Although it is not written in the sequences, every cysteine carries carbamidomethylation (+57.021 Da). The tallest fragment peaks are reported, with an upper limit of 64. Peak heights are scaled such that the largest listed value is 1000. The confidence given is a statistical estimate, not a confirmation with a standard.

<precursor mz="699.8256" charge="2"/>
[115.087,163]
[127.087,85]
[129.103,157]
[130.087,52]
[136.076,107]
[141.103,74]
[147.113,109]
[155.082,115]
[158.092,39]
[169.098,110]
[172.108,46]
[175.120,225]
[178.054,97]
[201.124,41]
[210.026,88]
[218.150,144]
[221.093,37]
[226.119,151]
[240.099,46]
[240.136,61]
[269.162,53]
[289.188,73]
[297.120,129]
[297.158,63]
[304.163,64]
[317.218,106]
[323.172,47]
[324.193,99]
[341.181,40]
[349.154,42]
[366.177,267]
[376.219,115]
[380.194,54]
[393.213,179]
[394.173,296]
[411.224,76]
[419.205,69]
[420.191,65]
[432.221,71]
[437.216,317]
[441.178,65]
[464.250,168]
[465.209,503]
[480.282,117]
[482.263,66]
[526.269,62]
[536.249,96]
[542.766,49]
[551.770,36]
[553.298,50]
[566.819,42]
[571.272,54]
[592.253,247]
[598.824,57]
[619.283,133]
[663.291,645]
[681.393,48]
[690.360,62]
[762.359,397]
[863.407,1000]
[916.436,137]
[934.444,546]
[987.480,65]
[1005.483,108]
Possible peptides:
1) (pyro)-QQGPAATVACQER 99%
PTMs: cyclisation to pyroglutamate on the N-terminus | Matched intensity: 70% | Backbone bonds with an ion: 11 of 12 | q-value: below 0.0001 | Observed mass: 1397.637 Da
Peak labels: 127.087 = int GP-CO, 141.103 = int PA-CO, 155.082 = int GP, 158.092 = y(1)-NH3, 169.098 = int PA, 175.120 = y(1), 201.124 = int TV, 226.119 = int GPA, 240.099 = b(2), 240.136 = int PAA, 297.120 = b(3), 297.158 = int GPAA, 304.163 = y(2), 341.181 = int PAAT, 366.177 = a(4), 394.173 = b(4), 432.221 = y(3), 437.216 = a(5), 465.209 = b(5), 536.249 = b(6), 542.766 = y(10)-H2O^2, 551.770 = y(10)^2, 571.272 = y(11)-H2O^2, 592.253 = y(4), 619.283 = b(7)-H2O, 663.291 = y(5), 762.359 = y(6), 863.407 = y(7), 916.436 = y(8)-H2O, 934.444 = y(8), 987.480 = y(9)-H2O, 1005.483 = y(9)

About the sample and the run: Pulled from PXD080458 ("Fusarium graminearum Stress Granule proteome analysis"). Sample origin: Fusarium graminearum. Sample conditions: extract: stress granule-enriched fraction. Peptides were generated by digestion with trypsin. The measurements were made on Q Exactive.